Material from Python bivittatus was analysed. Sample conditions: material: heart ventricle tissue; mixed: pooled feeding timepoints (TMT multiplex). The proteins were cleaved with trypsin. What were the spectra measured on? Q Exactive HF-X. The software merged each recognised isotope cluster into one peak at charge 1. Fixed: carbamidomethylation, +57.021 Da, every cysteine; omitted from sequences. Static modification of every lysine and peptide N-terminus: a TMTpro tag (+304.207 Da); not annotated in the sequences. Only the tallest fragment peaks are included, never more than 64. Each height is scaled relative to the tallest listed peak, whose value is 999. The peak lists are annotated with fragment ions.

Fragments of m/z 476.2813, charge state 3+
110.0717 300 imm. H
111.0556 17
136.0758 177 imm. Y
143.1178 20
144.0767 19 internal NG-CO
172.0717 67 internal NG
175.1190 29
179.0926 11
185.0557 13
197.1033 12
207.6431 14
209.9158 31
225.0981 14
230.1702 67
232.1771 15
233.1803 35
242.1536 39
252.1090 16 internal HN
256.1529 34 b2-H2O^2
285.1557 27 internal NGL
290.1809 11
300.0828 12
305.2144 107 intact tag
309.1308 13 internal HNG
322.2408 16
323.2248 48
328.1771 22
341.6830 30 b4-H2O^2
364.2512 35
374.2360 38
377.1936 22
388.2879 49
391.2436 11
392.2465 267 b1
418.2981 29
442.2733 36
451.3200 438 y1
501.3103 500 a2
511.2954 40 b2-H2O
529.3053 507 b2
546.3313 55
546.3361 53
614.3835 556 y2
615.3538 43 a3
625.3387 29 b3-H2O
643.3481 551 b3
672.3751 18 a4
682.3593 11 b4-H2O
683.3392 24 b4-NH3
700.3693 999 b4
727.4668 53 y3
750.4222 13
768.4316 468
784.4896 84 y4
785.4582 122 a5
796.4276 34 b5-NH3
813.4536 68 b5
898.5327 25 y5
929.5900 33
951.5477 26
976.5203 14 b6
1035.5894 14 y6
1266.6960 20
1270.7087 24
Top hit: SHNGLYK 99%
Explained intensity: 80% | Protein: ADP-ribose pyrophosphatase, mitochondrial (NUDT9, A0A9F2WL04) | Protein positions: 141-147 | Taxon: Python bivittatus